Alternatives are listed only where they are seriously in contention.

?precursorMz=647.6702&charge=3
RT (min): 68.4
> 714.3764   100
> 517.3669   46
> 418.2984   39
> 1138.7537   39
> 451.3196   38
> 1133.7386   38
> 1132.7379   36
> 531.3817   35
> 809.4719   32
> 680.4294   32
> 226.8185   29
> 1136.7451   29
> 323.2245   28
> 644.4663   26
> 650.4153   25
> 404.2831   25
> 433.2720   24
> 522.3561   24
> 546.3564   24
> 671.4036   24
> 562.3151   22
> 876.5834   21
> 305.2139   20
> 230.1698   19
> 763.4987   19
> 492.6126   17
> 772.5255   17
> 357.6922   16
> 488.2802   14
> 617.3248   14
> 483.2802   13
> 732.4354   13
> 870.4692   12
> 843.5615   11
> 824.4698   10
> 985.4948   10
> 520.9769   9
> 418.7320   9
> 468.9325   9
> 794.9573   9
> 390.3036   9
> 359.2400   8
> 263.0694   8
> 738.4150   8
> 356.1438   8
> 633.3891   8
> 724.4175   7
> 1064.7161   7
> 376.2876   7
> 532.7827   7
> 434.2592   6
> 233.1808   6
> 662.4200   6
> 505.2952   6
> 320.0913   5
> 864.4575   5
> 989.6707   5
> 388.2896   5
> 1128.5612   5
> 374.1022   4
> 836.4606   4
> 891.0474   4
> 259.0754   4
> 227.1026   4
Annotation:
mz,ion
359.24,y3
488.28,y4
617.32,y5
714.38,y6
357.69,y6++
870.47,y8
985.49,y9
404.28,b1
517.37,b2
680.43,b3
809.47,b4
1128.56,b7
662.42,b3-H2O
376.29,a1
320.09,int M[Oxidation]DG
356.14,int PEE
305.21,intact tag
First choice: [TMTpro]-VLYEM[Oxidation]DGVPEELAR (99%)
Elemental formula: C79[13C]7H138N18[15N]2O28S
Precursor error: +0.1 ppm
Matched intensity: 32%
Stretches of unproven order: L12-R14

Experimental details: For digestion, trypsin was used. What were the spectra measured on? Orbitrap Fusion Lumos.